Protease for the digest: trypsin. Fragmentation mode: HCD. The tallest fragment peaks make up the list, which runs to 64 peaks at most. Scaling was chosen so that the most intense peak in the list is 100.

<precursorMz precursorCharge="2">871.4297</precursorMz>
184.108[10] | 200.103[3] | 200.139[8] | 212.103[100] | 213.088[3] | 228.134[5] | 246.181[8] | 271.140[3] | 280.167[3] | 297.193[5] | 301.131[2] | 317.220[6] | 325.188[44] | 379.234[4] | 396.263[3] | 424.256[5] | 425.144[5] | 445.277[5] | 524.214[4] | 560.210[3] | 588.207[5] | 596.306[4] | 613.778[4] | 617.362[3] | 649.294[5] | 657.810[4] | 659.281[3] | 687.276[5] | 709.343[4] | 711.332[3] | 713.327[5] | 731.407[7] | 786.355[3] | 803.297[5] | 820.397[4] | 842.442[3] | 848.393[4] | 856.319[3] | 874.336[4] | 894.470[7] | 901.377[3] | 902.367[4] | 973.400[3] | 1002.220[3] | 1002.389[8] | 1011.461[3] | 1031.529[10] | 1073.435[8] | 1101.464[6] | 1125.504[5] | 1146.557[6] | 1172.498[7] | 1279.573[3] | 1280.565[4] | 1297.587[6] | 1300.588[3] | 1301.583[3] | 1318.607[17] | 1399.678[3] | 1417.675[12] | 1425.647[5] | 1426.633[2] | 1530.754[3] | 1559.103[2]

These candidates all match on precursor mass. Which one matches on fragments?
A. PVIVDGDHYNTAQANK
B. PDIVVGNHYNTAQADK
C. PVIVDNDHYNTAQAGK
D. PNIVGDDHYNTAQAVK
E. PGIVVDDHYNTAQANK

D

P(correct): 99%
Peak identities:
- a2, 184.108
- AQ internal, 200.103
- NI-CO internal, 200.139
- b2, 212.103
- NI internal, 228.134
- y2, 246.181
- AQA internal, 271.140
- a3, 297.193
- HY internal, 301.131
- y3, 317.220
- b3, 325.188
- a4, 396.263
- b4, 424.256
- GDDH internal, 425.144
- y4, 445.277
- b6, 596.306
- b11++, 613.778
- y6, 617.362
- b12++, 649.294
- y13++, 709.343
- b7, 711.332
- b13++, 713.327
- y7, 731.407
- a8, 820.397
- b8, 848.393
- y8, 894.470
- b9, 1011.461
- y9, 1031.529
- b10, 1125.504
- y10, 1146.557
- b12-H2O, 1279.573
- b12-NH3, 1280.565
- b12, 1297.587
- y12-H2O, 1300.588
- y12-NH3, 1301.583
- y12, 1318.607
- y13-H2O, 1399.678
- y13, 1417.675
- b13, 1425.647
- y14, 1530.754